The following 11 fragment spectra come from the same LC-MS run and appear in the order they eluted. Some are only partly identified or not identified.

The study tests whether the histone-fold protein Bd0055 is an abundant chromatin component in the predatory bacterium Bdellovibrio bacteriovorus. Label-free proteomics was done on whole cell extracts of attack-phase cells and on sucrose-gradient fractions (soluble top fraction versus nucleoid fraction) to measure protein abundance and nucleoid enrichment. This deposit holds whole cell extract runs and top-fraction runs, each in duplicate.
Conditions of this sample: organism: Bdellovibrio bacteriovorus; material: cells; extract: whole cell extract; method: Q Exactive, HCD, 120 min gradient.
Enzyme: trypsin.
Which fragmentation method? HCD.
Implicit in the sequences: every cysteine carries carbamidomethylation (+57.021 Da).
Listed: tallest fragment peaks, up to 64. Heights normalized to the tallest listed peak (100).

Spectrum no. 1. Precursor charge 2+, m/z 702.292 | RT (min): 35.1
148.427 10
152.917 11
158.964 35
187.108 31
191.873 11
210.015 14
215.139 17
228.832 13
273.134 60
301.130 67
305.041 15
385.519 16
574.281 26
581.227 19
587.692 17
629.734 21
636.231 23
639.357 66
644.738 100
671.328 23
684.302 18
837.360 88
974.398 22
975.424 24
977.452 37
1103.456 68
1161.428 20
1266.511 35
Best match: HYEHPNMDNPK + a sodium ion in place of a proton (+21.982 Da) (site open)
Posterior probability: 0.40
Assignments:
a(2): 273.134
b(2): 301.130
y(7): 837.360
y(8): 974.398
y(9): 1103.456
y(10): 1266.511

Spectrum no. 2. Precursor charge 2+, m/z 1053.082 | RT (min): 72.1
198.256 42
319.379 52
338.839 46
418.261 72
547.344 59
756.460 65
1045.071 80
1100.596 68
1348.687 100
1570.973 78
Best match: APGIVYRHPVEEPLQTGIK isolated at M+1
Posterior probability: 0.60
Assignments:
y(4): 418.261
y(7): 756.460
b(12): 1348.687

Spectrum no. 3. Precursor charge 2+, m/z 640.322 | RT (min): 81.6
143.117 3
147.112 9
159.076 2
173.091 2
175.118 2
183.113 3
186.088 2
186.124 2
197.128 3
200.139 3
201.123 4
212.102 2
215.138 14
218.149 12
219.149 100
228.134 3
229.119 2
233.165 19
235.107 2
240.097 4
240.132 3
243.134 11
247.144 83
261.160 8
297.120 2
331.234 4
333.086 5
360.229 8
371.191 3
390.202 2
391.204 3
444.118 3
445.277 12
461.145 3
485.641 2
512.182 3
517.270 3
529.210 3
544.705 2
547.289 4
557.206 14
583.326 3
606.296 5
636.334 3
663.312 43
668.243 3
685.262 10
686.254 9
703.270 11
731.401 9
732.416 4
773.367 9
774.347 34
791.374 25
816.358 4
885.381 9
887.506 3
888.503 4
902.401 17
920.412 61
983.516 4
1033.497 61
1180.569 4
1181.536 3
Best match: VFIEQGCN(deam)IAK
Posterior probability: 0.95
Elemental formula: C56H90N14O18S; Cleavages seen: 9 of 10
Assignments:
y(1): 147.112
internal QG: 186.088
y(2)-18: 200.139
y(2)-17: 201.123
internal IE-28: 215.138
y(2): 218.149
a(2): 219.149
internal N(deam)I: 229.119
internal FI-28: 233.165
internal IE: 243.134
b(2): 247.144
internal FI: 261.160
y(3): 331.234
internal GCN(deam): 333.086
b(3): 360.229
internal IEQ: 371.191
internal FIE: 390.202
internal QGCN(deam): 461.145
y(5): 606.296
y(6): 663.312
y(7)-17: 774.347
y(7): 791.374
b(7)-18: 816.358
y(8)-18: 902.401
y(8): 920.412
y(9): 1033.497
y(10): 1180.569

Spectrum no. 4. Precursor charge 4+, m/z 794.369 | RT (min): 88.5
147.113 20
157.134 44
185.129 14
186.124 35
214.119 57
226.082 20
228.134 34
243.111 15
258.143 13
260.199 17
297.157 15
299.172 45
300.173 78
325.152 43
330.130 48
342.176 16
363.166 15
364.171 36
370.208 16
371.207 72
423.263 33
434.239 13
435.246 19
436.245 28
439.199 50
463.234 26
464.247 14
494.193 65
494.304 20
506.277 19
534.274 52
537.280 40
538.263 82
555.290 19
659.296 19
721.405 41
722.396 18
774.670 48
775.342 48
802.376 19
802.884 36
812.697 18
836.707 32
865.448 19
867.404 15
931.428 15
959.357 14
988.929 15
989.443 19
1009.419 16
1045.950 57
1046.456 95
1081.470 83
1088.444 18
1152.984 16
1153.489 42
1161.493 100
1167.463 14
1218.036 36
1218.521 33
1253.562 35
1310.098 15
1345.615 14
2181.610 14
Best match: QNVNVIAICANDEESHNREDSFENLQK isolated at M+1
Posterior probability: 0.99
Elemental formula: C130H205N41O50S; Cleavages seen: 13 of 26
Assignments:
y(1): 147.113
b(2)-17: 226.082
b(2): 243.111
y(2)-17: 258.143
b(3)-17: 325.152
b(3): 342.176
b(4)-17: 439.199
b(5)-18: 537.280
b(5)-17: 538.263
b(5): 555.290
b(7)-18: 721.405
b(7)-17: 722.396
y(19)(3+): 774.670
y(13)(2+): 802.376
y(13)(2+) 13C: 802.884
y(7): 865.448
y(15)(2+): 931.428
y(16)(2+): 988.929
y(17)(2+): 1045.950
y(17)(2+) 13C: 1046.456
y(18)(2+): 1081.470
y(19)-17(2+): 1152.984
y(19)-17(2+) 13C: 1153.489
y(19)(2+): 1161.493
y(20)(2+): 1218.036
y(21)(2+): 1253.562
y(22)(2+): 1310.098

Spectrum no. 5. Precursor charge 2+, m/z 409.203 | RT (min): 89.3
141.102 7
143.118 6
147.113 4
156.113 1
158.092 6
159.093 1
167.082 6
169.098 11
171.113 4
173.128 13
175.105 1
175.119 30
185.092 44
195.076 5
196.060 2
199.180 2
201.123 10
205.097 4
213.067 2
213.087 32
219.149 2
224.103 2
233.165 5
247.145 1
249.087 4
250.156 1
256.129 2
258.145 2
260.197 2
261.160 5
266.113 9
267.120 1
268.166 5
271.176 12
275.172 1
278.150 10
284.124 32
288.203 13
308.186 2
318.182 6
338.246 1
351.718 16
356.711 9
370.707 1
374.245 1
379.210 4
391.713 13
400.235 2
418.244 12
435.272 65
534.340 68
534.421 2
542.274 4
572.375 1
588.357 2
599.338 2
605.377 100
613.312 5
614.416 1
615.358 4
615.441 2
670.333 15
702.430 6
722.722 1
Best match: FGAYFGR
Posterior probability: 0.75
Assignments:
y(1)-17: 158.092
y(1): 175.119
b(2): 205.097
y(3): 379.210
y(4): 542.274
y(5): 613.312
y(6): 670.333

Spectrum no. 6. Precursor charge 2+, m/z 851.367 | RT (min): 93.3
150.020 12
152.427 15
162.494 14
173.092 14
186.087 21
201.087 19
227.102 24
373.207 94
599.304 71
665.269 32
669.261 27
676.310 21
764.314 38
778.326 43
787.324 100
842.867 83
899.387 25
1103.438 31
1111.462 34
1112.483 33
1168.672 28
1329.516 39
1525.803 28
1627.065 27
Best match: AEYINPDYVPEPEK with a calcium ion in place of two protons (+37.947 Da) (unlocalised)
Posterior probability: 0.40
Assignments:
a(2): 173.092
b(2): 201.087
internal PE: 227.102
y(3): 373.207
y(5): 599.304
b(9): 1103.438
y(9): 1111.462

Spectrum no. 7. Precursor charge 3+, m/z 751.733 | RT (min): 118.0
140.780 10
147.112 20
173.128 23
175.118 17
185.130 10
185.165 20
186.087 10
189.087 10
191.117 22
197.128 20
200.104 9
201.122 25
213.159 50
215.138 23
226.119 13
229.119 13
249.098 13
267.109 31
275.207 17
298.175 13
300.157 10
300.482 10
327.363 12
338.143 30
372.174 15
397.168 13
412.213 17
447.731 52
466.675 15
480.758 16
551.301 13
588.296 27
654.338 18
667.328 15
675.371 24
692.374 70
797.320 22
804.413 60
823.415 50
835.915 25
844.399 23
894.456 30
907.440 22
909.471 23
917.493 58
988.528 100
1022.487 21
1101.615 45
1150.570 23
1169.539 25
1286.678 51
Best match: EHALGLAMAAGQIAIEGVEDKK isolated at M+2
Posterior probability: 0.99
Elemental formula: C97H163N27O32S; Cleavages seen: 14 of 21
Assignments:
y(1): 147.112
internal AL: 185.130
internal GQ: 186.087
internal AAG: 200.104
internal VE-28: 201.122
b(4)(2+): 226.119
internal VE: 229.119
b(2)-18: 249.098
b(2): 267.109
y(2): 275.207
internal IEG: 300.157
b(3): 338.143
b(8)(2+): 412.213
b(9)(2+): 447.731
y(10)(2+): 551.301
y(6): 675.371
b(7): 692.374
y(7): 804.413
b(8): 823.415
b(9): 894.456
y(8): 917.493
y(9): 988.528
y(10): 1101.615
b(12): 1150.570
y(12): 1286.678

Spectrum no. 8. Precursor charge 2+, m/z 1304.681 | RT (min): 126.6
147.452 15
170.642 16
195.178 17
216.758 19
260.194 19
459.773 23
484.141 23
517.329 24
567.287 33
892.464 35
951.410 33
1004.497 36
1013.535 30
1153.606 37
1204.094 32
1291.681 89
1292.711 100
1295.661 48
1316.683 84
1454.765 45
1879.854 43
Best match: SGTPIGIHEFIYPLTQGYDSVALK isolated at M+2
Posterior probability: 0.50
Next best: SGTPIGIHEFLYPLTQGYDSVALK isolated at M+2 (prob. 0.10)
Assignments for the leading candidate:
y(2): 260.194
y(5): 517.329
b(9): 892.464
y(12): 1291.681
y(13): 1454.765

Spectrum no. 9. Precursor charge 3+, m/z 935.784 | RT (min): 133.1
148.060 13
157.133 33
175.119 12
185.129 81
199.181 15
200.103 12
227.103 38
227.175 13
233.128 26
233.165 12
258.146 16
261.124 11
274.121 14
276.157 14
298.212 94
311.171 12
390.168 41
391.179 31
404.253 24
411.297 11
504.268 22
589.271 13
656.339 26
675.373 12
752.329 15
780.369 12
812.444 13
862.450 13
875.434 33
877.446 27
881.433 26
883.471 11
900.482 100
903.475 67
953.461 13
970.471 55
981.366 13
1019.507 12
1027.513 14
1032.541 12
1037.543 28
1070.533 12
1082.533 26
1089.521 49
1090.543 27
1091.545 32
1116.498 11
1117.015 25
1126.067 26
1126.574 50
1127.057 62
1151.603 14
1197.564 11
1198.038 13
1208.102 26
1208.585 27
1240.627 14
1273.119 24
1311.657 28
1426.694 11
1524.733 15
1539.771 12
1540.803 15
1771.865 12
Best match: YPEYAQIADDVLDALDEAHRDGSLK isolated at M+1
Posterior probability: 0.90
Next best: YPEYAQ(deam)IADDVLDALDEAHRDGSLK (prob. 0.05)
Elemental formula: C122H186N32O44; Cleavages seen: 14 of 24
Assignments for the leading candidate:
a(2): 233.128
internal GSL: 258.146
b(2): 261.124
b(3): 390.168
y(4): 404.253
y(12)(2+): 656.339
y(6): 675.373
b(6): 752.329
y(7): 812.444
y(16)(2+): 877.446
y(8): 883.471
y(18)(2+): 970.471
y(20)-17(2+): 1082.533
y(21)(2+): 1126.574
y(22)(2+): 1208.102
y(11): 1240.627
y(12): 1311.657
y(13): 1426.694
y(14): 1539.771

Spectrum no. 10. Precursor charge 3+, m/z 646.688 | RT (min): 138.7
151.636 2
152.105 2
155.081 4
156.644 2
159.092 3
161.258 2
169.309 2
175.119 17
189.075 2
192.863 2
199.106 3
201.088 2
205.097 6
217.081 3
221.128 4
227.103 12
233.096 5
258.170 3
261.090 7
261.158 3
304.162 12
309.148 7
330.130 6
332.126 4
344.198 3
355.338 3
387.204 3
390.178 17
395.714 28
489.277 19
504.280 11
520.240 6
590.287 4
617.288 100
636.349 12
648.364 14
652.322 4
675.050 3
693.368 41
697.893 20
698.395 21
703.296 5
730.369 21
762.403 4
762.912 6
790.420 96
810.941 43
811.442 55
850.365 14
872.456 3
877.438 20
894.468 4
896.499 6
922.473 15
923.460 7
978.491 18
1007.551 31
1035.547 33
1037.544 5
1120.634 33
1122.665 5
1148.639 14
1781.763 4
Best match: unknown

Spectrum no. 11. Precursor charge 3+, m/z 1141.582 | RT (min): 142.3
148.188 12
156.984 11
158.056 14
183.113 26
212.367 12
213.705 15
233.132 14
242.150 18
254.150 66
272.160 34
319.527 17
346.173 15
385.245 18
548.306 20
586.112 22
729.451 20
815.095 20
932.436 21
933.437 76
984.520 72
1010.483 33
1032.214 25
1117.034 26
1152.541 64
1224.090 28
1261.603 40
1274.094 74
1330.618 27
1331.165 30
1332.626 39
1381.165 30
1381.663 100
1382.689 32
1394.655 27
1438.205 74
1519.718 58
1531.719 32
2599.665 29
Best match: LSALYLTLTDVVDAISSQHLESAAGQFTEGER isolated at M+1
Posterior probability: 0.80
Next best: LSALYLTLTDVVDAISSQ(deam)HLESAAGQFTEGER (prob. 0.05)
Assignments for the leading candidate:
b(2)-18: 183.113
b(3)-18: 254.150
b(3): 272.160
b(4): 385.245
b(5): 548.306
y(11): 1152.541
y(24)(2+): 1274.094
y(25)(2+): 1330.618
y(26)(2+): 1381.165
y(26)(2+) 13C: 1381.663
y(13): 1394.655
y(14): 1531.719